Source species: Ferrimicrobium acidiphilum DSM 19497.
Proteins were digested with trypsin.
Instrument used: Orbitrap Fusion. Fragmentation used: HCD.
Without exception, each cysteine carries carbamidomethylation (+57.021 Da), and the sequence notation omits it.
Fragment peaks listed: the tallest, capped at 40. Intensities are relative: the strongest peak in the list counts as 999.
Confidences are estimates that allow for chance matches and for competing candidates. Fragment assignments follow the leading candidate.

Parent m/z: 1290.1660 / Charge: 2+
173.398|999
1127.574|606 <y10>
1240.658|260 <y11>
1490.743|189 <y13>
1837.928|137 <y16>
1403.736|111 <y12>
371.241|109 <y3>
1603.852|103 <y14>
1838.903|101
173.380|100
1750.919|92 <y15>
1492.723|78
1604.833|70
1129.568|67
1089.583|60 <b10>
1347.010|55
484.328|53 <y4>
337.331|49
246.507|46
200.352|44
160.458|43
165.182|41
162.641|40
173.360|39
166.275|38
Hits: {"GIEESILSFLSYLPDSTNELPVR": "90%"}
Monoisotopic mass: 2578.3166 Da; Intensity explained: 49%; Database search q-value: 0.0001; From protein: Putative propionyl-CoA carboxylase beta chain 5 (accD51, A0A0D8FYL5); Protein positions: 176-198; Stretches of unproven order: G1-L7, P14-E19, P21-R23